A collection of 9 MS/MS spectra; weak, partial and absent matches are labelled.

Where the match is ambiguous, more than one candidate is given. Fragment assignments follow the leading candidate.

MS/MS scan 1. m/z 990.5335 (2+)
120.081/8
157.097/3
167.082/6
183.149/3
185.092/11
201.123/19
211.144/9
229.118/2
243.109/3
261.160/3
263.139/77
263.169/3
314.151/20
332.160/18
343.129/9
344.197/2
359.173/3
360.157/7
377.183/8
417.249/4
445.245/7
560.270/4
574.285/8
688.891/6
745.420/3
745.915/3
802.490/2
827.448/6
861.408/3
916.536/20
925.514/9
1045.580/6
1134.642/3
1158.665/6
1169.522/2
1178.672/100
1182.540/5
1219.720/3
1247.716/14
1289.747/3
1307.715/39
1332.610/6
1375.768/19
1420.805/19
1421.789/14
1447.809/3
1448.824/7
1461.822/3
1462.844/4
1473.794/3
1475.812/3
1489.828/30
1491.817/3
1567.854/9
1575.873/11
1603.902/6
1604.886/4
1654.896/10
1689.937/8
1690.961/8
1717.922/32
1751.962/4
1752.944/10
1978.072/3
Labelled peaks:
120.081: immonium F
157.097: int PS-CO
167.082: int PS-H2O
183.149: int IP-CO
185.092: int PS
201.123: a2
211.144: int IP
229.118: b2
243.109: int QN
261.160: int FI
263.139: y2
314.151: int PSF-H2O
332.160: int PSF
359.173: y3-H2O
360.157: y3-NH3
377.183: y3
445.245: int IPSF
560.270: b5
574.285: int PSFIE
925.514: y8
1178.672: y10
1307.715: y11
1420.805: y12
1475.812: b13
1567.854: y13
1603.902: b14
1654.896: y14
1689.937: a15
1717.922: b15
1751.962: y15
Plausible peptides:
1. DIPSFIEPRPPLIQNPF, 99%
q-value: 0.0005

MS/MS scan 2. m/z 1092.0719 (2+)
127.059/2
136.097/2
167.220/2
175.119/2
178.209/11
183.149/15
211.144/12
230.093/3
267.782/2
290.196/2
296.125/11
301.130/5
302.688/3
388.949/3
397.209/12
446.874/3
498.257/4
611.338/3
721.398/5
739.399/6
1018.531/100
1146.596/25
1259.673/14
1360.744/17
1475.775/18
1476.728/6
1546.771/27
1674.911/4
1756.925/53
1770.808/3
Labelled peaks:
175.119: y1
183.149: int PL-CO
211.144: int PL
296.125: b3-H2O
397.209: int PLAD
498.257: int PLADT
611.338: int PLADTL
721.398: y6
1018.531: y9
1146.596: y10
1259.673: y11
1360.744: y12
1546.771: y14
1756.925: y16
Plausible peptides:
1. ESPLPLADTLQPAESQFLAR, 90%
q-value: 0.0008

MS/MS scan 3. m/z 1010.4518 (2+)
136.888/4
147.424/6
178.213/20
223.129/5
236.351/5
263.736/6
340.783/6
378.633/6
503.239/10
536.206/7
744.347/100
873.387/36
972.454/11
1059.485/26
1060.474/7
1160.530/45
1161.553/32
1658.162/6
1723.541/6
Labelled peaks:
503.239: y4
744.347: y7
873.387: y8
972.454: y9
1059.485: y10
1160.530: y11
Plausible peptides:
1. LDNEC[Carbamidomethyl]NITSVEPGSPC[Carbamidomethyl]AR via the M+1 peak, 90%
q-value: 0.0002

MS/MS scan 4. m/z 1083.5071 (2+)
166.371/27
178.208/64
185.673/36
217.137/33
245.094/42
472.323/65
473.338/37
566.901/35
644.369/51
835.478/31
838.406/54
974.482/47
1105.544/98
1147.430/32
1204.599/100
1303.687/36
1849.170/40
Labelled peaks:
217.137: a2
245.094: int PM[Oxidation]
472.323: y4
644.369: y6
838.406: y16(2+)
974.482: y9
1105.544: y10
1204.599: y11
Plausible peptides:
1. MLMDPM[Oxidation]GGIVMTNDGN[Deamidated]AILR, 85%
2. something unlisted, 15%

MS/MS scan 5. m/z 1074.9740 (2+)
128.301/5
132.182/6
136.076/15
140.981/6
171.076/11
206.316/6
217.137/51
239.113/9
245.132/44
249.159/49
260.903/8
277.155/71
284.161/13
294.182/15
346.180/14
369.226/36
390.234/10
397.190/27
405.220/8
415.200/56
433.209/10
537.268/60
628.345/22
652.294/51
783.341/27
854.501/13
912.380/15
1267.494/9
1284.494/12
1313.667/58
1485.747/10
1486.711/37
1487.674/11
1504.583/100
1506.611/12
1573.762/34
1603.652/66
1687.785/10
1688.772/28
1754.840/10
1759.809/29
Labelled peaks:
136.076: immonium Y
217.137: a2
245.132: b2
277.155: y2-NH3
294.182: y2
346.180: b3
405.220: a4
415.200: b4-H2O
433.209: b4
537.268: y4
652.294: y5
783.341: y6
912.380: y7
1267.494: y10-NH3
1284.494: y10
1504.583: y12
1603.652: y13
Plausible peptides:
1. MLTSIVGYNEEEMN[Deamidated]NEFK, 95%
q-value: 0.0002

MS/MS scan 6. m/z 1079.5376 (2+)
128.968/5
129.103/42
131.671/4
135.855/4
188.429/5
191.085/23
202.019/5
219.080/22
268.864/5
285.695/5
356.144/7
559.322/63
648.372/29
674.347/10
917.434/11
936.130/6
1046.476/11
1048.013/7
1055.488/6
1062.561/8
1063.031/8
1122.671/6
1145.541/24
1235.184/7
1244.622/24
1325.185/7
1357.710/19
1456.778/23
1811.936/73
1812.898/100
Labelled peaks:
191.085: a2
219.080: b2
356.144: int PEE
559.322: y5
674.347: y6
917.434: y8
1046.476: y9
1145.541: y10
1244.622: y11
1357.710: y12
1456.778: y13
1811.936: y16
Plausible peptides:
1. M[Oxidation]AKPEEVLVVENEN[Deamidated]GEVVR, 99%
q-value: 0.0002

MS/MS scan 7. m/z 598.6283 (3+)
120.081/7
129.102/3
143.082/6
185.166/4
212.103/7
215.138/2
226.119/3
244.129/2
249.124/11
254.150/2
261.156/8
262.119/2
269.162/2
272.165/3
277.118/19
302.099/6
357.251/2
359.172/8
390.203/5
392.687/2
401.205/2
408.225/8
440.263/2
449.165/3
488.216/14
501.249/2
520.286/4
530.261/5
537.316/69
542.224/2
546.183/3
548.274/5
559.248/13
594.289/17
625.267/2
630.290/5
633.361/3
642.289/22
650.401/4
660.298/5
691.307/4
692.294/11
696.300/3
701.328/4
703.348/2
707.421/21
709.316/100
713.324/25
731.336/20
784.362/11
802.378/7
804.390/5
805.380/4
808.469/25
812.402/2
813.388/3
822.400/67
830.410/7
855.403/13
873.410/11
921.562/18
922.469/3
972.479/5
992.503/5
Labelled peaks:
120.081: immonium F
129.102: y1-H2O
143.082: b2
212.103: int PN
244.129: y2-NH3
249.124: int FE-CO
261.156: y2
262.119: int NF
277.118: int FE
302.099: int N[Deamidated]GE
359.172: int PNF
408.225: y3
449.165: int N[Deamidated]GEF
488.216: int PNFE
501.249: b5
559.248: int PNFEA
594.289: y5
630.290: b6
660.298: int PNFEAT
691.307: y6-H2O
692.294: y6-NH3
701.328: b7
709.316: y6
784.362: b8-H2O
802.378: b8
804.390: y7-H2O
805.380: y7-NH3
822.400: y7
855.403: b9-H2O
873.410: b9
972.479: b10
992.503: y9
Plausible peptides:
1. AAPNFEATAVIN[Deamidated]GEFNK, 99%
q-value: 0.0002

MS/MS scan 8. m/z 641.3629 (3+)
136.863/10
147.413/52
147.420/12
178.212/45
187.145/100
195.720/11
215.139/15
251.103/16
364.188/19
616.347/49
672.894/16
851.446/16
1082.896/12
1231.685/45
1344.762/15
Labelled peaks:
187.145: a2
215.139: b2
251.103: int SY
364.188: int LSY
616.347: y11(2+)
672.894: y12(2+)
851.446: y7
1231.685: y11
1344.762: y12
Plausible peptides:
1. TLSYILPAIVHINN[Deamidated]QPK, 45%
2. TLSYILPAIVHIN[Deamidated]NQPK, 40%
3. something unlisted, 15%

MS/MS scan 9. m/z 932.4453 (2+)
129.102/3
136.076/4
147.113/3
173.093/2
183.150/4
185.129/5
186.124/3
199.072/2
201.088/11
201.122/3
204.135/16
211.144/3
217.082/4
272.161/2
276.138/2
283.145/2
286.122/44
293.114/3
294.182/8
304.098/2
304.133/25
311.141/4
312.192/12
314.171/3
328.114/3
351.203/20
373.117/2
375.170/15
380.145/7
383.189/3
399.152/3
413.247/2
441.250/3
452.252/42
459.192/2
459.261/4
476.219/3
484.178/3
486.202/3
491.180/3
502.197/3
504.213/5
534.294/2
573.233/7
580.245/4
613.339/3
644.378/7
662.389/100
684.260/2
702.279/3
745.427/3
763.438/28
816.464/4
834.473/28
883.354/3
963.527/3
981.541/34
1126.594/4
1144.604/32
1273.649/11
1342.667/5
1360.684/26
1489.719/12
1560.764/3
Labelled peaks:
129.102: y1-H2O
136.076: immonium Y
147.113: y1
173.093: int AT
183.150: int PI-CO
185.129: int LA
186.124: y2-H2O
199.072: int ES-H2O
201.088: int AE
201.122: int SL
204.135: y2
211.144: int PI
217.082: int ES
272.161: int SLA
276.138: a3
283.145: int YF-CO
286.122: b3-H2O
293.114: int EY
294.182: int TPI-H2O
304.133: b3
311.141: int YF
312.192: int TPI
314.171: int LAE
351.203: y3
375.170: b4
380.145: int SEY
452.252: y4
459.261: int PITF
476.219: a5
486.202: b5-H2O
504.213: b5
573.233: b6-H2O
644.378: y6-H2O
662.389: y6
702.279: b7-H2O
745.427: y7-H2O
763.438: y7
816.464: y8-H2O
834.473: y8
883.354: b8
963.527: y9-H2O
981.541: y9
1126.594: y10-H2O
1144.604: y10
1273.649: y11
1342.667: y12-H2O
1360.684: y12
1489.719: y13
1560.764: y14
Plausible peptides:
1. CSLAESEYFATPITFGK, 99%
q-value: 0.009

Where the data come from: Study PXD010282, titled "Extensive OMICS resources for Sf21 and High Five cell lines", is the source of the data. Organisms in this study: Spodoptera frugiperda and Trichoplusia ni. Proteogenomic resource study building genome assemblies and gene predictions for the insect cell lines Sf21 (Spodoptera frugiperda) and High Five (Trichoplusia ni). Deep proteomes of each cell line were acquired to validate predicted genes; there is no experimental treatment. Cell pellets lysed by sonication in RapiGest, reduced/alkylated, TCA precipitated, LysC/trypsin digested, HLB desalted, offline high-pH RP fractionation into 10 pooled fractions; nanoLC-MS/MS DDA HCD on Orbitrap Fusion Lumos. The digest was prepared with trypsin. Fragment m/z values are singly charged equivalents where a charge could be assigned, and as recorded otherwise.